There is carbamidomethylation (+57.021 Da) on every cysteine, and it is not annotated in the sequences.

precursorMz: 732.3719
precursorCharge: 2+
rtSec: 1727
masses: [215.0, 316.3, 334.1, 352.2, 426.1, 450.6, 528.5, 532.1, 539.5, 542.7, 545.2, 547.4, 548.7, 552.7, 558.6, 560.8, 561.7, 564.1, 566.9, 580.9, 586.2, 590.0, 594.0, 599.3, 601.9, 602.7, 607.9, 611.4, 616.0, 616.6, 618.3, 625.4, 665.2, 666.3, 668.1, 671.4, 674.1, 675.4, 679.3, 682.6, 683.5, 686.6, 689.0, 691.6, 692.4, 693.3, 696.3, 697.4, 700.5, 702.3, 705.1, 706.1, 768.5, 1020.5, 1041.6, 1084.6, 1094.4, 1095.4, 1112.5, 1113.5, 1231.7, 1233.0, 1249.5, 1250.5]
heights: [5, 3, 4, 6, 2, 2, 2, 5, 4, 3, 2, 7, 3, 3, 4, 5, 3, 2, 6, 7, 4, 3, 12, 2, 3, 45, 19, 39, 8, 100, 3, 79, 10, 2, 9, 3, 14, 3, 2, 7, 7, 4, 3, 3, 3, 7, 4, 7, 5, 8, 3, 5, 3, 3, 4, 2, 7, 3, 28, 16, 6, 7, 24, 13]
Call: EGKEARANNAAHPV
How sure: 0.99
Not ruled out: none found
Error: +1.1 ppm | Backbone bonds with an ion: 7 of 13 | From protein: Ribosome-associated protein oga1 (oga1, O42914) | Residues: 89-102 | Protein's organism: Schizosaccharomyces pombe | Neutral mass: 1462.729 Da | Cleavage: one end was not made by the enzyme
Peak annotations: {"625.4": "b12^2+", "1112.5": "b11", "1249.5": "b12", "1113.5": "b11 isotope", "674.1": "b13^2+", "1250.5": "b12 isotope", "665.2": "b13-NH3^2+ or b13-H2O^2+", "668.1": "y13^2+", "1094.4": "b11-H2O", "352.2": "y3", "1231.7": "b12-H2O", "215.0": "y2", "1041.6": "b10", "334.1": "y3-H2O", "1020.5": "y10", "671.4": "b6", "426.1": "b4-H2O"}

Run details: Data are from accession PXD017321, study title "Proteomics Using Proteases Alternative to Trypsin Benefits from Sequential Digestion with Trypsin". The sample originates from Schizosaccharomyces pombe OY26. Conditions of this sample: strain: oy26; material: whole cell lysate; extract: in-gel digest with AspN. Protein digestion was performed with Asp-N. Spectra from LTQ Orbitrap Elite, fragmentation method CID. The fragment scans are low resolution (about ±0.5 m/z).